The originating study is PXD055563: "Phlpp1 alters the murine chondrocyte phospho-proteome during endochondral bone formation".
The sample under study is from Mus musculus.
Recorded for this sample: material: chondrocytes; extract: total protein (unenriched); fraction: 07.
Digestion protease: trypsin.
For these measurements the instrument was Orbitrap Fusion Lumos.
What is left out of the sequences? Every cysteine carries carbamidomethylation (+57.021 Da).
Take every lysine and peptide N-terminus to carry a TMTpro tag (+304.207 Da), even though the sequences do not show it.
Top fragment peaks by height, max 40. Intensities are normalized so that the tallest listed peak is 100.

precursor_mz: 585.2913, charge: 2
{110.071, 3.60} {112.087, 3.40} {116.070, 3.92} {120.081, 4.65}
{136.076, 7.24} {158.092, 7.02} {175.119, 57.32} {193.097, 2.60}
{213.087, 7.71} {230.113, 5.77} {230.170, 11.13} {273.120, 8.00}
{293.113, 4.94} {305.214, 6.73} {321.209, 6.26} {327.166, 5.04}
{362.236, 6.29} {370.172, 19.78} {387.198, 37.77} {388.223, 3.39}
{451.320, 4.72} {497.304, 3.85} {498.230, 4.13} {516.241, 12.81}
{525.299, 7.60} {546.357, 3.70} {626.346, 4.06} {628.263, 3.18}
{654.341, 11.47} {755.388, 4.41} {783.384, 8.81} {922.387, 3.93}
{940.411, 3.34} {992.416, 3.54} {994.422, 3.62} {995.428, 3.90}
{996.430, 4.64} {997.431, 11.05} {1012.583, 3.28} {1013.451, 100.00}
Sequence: GYEEPDR (99%)
Modifications: only the fixed ones | Elemental formula: C44[13C]7H77N11[15N]2O18 | Bond coverage: 5 of 6 | Protein match: Transferrin receptor protein 1 (Tfrc, Q62351)
Labelled peaks: 175.119 [y1] | 387.198 [y3] | 370.172 [y3-NH3] | 516.241 [y4] | 654.341 [b3] | 783.384 [b4] | 273.120 [y2-NH3] | 213.087 [int(PD)] | 525.299 [b2] | 136.076 [imm Y] | 158.092 [y1-NH3] | 305.214 [whole tag] | 362.236 [b1] | 293.113 [int(YE)] | 755.388 [a4] | 498.230 [y4-H2O] | 626.346 [a3] | 497.304 [a2] | 112.087 [imm R-NH3] | 628.263 [y5-NH3]